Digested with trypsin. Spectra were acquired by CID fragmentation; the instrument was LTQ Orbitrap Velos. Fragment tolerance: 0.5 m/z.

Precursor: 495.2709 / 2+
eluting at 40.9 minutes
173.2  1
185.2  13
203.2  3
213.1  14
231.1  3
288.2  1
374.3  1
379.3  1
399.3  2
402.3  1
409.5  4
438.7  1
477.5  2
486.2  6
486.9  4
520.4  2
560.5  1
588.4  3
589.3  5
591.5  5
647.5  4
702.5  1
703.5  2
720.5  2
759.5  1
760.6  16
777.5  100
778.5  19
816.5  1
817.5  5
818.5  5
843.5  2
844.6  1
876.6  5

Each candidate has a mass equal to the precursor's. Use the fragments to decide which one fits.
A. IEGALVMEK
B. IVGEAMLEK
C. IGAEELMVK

It's B: IVGEAMLEK.

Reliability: firm, 99%
What each peak is:
y7	777.5
y7 isotope	778.5
y7-NH3	760.6
b2	213.1
a2	185.2
y8	876.6
y5	591.5
y6-NH3	703.5
b4	399.3
b8	843.5
b8 isotope	844.6